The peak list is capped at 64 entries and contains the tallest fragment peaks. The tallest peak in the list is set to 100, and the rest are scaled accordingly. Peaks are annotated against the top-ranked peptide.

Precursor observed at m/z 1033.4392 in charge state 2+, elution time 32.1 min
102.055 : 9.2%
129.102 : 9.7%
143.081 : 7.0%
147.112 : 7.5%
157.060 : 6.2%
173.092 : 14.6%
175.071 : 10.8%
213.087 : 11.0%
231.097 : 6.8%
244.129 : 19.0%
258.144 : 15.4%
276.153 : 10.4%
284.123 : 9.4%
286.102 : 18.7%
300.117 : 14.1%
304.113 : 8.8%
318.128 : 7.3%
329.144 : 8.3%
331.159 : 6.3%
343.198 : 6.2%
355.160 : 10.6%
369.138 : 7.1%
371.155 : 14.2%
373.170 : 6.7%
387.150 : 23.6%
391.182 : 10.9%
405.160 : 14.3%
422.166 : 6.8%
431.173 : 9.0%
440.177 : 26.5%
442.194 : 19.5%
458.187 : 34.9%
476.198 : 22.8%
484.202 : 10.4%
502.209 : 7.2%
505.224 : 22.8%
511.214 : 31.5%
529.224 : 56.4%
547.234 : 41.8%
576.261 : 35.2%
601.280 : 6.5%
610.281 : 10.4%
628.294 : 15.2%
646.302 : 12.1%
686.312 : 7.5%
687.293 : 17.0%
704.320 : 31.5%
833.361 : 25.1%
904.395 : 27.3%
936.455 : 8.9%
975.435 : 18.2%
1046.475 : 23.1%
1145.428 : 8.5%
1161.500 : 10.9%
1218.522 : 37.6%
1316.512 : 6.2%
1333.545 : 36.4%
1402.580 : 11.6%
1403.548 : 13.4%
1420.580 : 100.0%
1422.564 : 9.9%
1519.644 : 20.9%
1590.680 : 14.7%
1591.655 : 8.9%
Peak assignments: 147.112 [y1 +K], 276.153 [y2 +E], 391.182 [y3 +D], 505.224 [y4 +N], 576.261 [y5 +A], 704.320 [y6 +Q], 833.361 [y7 +E], 904.395 [y8 +A], 975.435 [y9 +A], 1046.475 [y10 +A], 1161.500 [y11 +D], 1218.522 [y12 +G], 1333.545 [y13 +N(+0.98)], 1420.580 [y14 +S], 1519.644 [y15 +V], 1590.680 [y16 +A], 175.071 [b2 +SS], 304.113 [b3 +E], 405.160 [b4 +T], 476.198 [b5 +A], 547.234 [b6 +A], 646.302 [b7 +V], 129.102 [y1-H2O], 258.144 [y2-H2O], 373.170 [y3-H2O], 686.312 [y6-H2O], 687.293 [y6-NH3], 1316.512 [y13-NH3], 1402.580 [y14-H2O], 1403.548 [y14-NH3], 157.060 [b2-H2O], 286.102 [b3-H2O], 387.150 [b4-H2O], 458.187 [b5-H2O], 529.224 [b6-H2O], 628.294 [b7-H2O], 143.081 [AA internal], 173.092 [TA internal], 213.087 [ET-H2O internal], 231.097 [ET internal], 244.129 [TAA internal], 300.117 [SET-H2O internal], 318.128 [SET internal], 329.144 [AEQ internal], 343.198 [TAAV internal], 102.055 [imm. E]
Rank 1: SSETAAVSN(+0.98)GDAAAEQANDEK
Estimated probability: 99%
Mods: deamidation on N9; Precursor mass error: -3.9 ppm; Intensity explained: 81%; Bond coverage: 19 of 20; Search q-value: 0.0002; Order taken from the database: none

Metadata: This sample is of Drosophila melanogaster origin. Digested with trypsin. Instrument: Q Exactive; fragmentation: HCD.